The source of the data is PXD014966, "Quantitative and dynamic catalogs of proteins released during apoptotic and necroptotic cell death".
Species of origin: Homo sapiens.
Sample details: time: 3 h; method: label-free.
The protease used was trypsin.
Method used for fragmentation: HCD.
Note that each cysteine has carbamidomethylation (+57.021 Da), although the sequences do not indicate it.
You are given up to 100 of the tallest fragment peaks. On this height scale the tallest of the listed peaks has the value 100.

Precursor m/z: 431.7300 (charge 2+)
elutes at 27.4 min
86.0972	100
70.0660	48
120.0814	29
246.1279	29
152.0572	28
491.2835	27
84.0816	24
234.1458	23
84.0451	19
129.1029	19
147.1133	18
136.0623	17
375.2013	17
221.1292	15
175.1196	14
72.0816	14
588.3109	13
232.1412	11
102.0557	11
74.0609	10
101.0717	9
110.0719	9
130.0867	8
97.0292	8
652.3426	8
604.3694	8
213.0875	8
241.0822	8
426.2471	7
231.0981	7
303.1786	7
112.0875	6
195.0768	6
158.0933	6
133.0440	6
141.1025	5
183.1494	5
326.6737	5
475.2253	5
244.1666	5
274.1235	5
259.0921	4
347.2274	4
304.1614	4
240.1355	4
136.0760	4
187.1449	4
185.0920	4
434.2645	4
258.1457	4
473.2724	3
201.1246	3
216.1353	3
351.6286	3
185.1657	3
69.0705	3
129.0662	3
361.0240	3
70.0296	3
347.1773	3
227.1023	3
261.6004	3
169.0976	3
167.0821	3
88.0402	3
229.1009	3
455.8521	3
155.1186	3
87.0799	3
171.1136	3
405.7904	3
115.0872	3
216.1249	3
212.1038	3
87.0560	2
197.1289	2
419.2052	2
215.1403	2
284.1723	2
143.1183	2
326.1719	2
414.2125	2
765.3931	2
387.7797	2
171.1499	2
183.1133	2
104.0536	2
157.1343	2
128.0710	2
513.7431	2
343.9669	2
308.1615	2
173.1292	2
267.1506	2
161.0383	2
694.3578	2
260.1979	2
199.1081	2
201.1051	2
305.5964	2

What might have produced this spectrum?
EEIGSLSK (firm)

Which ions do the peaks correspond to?
86.0972: immonium L/I, 491.2835: y5+, 84.0816: immonium K-NH3, 234.1458: y2+, 84.0451: immonium E-H2O, 129.1029: y1-H2O+, 147.1133: y1+, 102.0557: a1+, 130.0867: y1-NH3+, 604.3694: y6+, 241.0822: b2-H2O+, 231.0981: a2+, 259.0921: b2+, 347.2274: y3+, 240.1355: internal IGS-H2O, 434.2645: y4+, 258.1457: internal IGS, 473.2724: y5-H2O+, 216.1353: y2-H2O+

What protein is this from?
STE20-like serine/threonine-protein kinase (SLK, Q9H2G2), residues 724 to 731.

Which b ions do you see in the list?
b2.

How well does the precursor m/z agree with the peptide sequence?
The theoretical m/z is 431.7295, which gives an error of +1.3 ppm.

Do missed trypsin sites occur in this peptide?
No site was missed.